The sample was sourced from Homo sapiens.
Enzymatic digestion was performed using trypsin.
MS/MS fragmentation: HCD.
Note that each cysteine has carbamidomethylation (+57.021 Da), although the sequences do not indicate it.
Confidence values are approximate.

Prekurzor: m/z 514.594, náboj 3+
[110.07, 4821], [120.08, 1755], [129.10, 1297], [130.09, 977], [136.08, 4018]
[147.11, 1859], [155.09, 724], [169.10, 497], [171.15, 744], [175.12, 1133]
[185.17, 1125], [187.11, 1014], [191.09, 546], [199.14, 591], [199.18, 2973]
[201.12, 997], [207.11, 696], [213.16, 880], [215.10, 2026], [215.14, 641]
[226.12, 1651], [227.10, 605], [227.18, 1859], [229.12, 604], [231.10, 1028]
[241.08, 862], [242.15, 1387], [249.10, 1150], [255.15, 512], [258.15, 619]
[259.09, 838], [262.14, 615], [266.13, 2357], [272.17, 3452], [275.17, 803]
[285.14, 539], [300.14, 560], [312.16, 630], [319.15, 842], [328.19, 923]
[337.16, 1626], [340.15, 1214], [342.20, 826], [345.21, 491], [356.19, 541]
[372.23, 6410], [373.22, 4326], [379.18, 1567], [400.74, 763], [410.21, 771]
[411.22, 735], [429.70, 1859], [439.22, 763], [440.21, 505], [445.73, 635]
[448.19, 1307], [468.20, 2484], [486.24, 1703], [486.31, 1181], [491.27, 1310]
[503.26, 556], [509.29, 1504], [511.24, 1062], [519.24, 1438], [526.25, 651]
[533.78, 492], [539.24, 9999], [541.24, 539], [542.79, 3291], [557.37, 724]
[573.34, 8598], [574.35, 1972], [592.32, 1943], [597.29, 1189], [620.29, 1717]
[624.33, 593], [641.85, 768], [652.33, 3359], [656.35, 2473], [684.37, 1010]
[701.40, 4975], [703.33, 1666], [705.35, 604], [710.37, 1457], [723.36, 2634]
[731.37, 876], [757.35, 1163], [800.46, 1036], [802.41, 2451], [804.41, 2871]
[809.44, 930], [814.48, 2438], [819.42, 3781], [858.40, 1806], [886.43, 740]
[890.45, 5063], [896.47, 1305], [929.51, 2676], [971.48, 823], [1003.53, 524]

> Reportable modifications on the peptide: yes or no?
Modifications to report: none.

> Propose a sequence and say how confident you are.
1. HQAMAIAYFHPQK, probability 99%

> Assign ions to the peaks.
110.07 [H immonium] | 120.08 [F immonium] | 129.10 [y1-18] | 130.09 [y1-17] | 136.08 [Y immonium] | 147.11 [y1] | 249.10 [b2-17] | 255.15 [y4(2+)] | 258.15 [y2-17] | 266.13 [b2] | 275.17 [y2] | 319.15 [b3-18] | 337.16 [b3] | 372.23 [y3] | 410.21 [y6(2+)] | 440.21 [a4] | 445.73 [y7(2+)] | 468.20 [b4] | 509.29 [y4] | 511.24 [a5] | 519.24 [internal AYFH] | 539.24 [b5] | 624.33 [a6] | 652.33 [b6] | 656.35 [y5] | 705.35 [b7-18] | 723.36 [b7] | 819.42 [y6] | 886.43 [b8] | 890.45 [y7] | 1003.53 [y8]

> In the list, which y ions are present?
y1, y2, y3, y4, y5, y6, y7 and y8.

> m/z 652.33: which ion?
At m/z 652.33 the ion is b6, which denotes the first 6 residues (HQAMAI), charge 1+.

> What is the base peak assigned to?
m/z 539.24: b5, the first 5 residues (HQAMA), charge 1+.